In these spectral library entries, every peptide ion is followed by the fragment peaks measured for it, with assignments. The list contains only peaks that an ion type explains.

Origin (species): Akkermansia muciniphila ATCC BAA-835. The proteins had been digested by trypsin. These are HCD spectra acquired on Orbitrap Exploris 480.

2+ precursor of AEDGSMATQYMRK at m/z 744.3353
102.055/89 Imm-E, 129.102/600 y1-H2O, 147.113/133 y1, 173.092/456 a2, 201.087/376 b2, 260.087/125 int DGS
303.214/120 y2, 316.113/145 b3, 434.254/156 y3, 442.156/104 b5-H2O, 460.166/128 b5, 514.754/114 y8^2+
558.269/86 y9^2+, 573.197/105 b6-H2O, 586.781/472 y10^2+, 597.317/334 y4, 635.289/90 y11-H2O^2+, 644.298/426 y11^2+
699.811/93 y12-H2O^2+, 708.815/156 y12^2+, 725.374/350 y5, 735.333/274 precursor-H2O^2+, 809.399/77 y6-NH3, 826.424/818 y6
897.460/999 y7, 1028.501/635 y8, 1172.557/337 y10, 1287.583/604 y11
Chance of being right: 0.99

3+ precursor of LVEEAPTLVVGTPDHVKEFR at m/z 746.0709
102.055/83 Imm-E, 110.071/105 Imm-H, 175.119/82 y1, 181.097/100 int PT-H2O, 185.165/999 a2, 187.144/119 int TL-CO
199.108/137 int PT, 213.160/507 b2, 215.139/144 int TL, 229.118/116 int VE, 259.093/145 int EE, 294.181/117 int PTL-H2O
312.191/190 int PTL, 322.188/136 y2, 330.130/202 int EEA, 342.202/153 b3, 411.260/238 int PTLV, 471.245/113 b4
510.330/92 int PTLVV, 514.276/129 y8^2+, 593.307/143 y10^2+, 642.839/203 y11^2+, 692.376/193 y12^2+, 740.383/118 b7
748.916/147 y13^2+, 799.441/82 y14^2+, 815.455/186 y6, 838.961/131 y15-H2O^2+, 839.457/174 y15-NH3^2+, 847.965/703 y15^2+
883.485/186 y16^2+, 883.985/235 y16^2+ isotope, 947.998/121 y17^2+, 1003.520/151 y18-H2O^2+, 1012.529/369 y18^2+, 1027.533/455 y8
1128.584/135 y9, 1185.603/634 y10, 1284.670/476 y11, 1383.741/161 y12
Chance of being right: 0.99